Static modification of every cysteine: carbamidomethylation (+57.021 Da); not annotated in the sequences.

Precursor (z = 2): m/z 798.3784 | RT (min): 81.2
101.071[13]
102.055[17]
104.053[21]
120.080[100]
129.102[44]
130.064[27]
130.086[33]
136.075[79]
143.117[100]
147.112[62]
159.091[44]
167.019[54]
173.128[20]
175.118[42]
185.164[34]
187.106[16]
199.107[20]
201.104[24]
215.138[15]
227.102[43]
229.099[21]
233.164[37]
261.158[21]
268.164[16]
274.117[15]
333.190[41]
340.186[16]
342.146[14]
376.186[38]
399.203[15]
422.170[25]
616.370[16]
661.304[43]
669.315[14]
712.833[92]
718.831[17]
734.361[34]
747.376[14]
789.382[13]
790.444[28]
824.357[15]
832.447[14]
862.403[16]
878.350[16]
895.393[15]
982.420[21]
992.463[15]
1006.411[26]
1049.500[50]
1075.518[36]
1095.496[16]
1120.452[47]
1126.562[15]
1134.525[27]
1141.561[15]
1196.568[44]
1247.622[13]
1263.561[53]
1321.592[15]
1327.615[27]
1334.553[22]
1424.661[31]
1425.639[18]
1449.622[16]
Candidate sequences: {"[Gln->pyro-Glu]-QFYVNVDREEWK": 0.99}
Modifications: cyclisation to pyroglutamate on the N-terminus
Monoisotopic mass: 1594.7416 Da
Matched intensity: 35%
Source protein: RNA helicase (AXG93_3661s1020, A0A176VKJ8)
Protein positions: 303-314
Protein's organism: Marchantia polymorpha
Stretches of unproven order: Q1-F2, N5-V6, R8-E9
Fragment matches:
101.071,imm. Q
102.055,imm. E
120.080,imm. F
129.102,y1-H2O
130.086,y1-NH3
136.075,imm. Y
147.112,y1
159.091,imm. W
333.190,y2
422.170,b3
669.315,y10²⁺
734.361,b6
747.376,y5
789.382,parent-H2O²⁺
862.403,y6
1075.518,y8
1134.525,b9
1263.561,b10
1449.622,b11

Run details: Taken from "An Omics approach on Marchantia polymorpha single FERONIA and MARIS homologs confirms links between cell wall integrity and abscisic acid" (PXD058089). Sample organism: Marchantia polymorpha. The sample: run type: fraction series; material: thallus with rhizoids; pooled conditions: Tak-1, Tak-2, Mpfer-1, Mpmri-1; extract: strong cation exchange fractionation; fraction: SCX fraction 7. The proteins underwent trypsin digestion. Recorded with HCD fragmentation (instrument: Q Exactive Plus).